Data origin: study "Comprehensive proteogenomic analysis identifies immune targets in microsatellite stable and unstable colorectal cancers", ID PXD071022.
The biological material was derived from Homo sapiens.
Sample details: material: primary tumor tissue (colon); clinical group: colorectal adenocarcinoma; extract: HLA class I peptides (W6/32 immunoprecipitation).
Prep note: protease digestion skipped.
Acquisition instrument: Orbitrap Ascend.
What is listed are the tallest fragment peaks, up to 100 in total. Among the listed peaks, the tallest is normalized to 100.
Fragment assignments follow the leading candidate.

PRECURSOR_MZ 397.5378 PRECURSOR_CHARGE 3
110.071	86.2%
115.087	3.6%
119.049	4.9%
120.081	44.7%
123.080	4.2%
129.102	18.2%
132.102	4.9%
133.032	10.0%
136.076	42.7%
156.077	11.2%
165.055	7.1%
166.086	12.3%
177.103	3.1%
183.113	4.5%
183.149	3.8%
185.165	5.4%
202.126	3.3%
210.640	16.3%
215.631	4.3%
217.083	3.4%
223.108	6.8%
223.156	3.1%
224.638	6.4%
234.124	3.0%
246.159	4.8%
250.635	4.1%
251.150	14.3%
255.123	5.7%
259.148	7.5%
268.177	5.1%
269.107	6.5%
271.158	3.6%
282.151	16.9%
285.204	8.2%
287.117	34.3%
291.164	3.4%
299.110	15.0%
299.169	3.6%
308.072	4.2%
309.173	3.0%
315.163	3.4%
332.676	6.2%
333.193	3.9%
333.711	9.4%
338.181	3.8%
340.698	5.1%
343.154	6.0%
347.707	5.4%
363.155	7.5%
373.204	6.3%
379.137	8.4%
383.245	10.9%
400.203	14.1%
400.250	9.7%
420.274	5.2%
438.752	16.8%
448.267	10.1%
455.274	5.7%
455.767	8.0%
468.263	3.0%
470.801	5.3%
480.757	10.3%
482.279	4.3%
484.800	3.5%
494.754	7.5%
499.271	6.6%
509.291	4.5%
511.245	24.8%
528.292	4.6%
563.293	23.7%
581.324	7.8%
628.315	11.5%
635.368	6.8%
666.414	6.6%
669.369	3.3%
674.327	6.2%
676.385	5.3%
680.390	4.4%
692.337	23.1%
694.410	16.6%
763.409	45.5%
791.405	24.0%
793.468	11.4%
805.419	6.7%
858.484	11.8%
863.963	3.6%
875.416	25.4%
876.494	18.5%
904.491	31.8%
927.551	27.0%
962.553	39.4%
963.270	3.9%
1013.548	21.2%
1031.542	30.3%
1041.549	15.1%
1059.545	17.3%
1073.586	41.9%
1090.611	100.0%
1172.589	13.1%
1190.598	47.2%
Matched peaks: 110.071 imm H; 136.076 imm Y; 215.631 b3-H2O++; 224.638 b3++; 268.177 b2-NH3; 269.107 y2-H2O; 282.151 b4++; 285.204 b2; 287.117 y2; 400.203 y3; 420.274 a3; 448.267 b3; 499.271 y4; 563.293 b4; 628.315 y5; 674.327 b5-H2O; 692.337 b5; 763.409 a6; 791.405 b6; 876.494 a7; 904.491 b7; 1013.548 a8; 1041.549 b8; 1190.598 p
Peptide: RKYDEVLHM
Chance of being right: 99%
Molecular formula: C52H83N15O15S; Theoretical neutral mass: 1189.5914 Da; Matched intensity: 39%; Cleavages seen: 7 of 8; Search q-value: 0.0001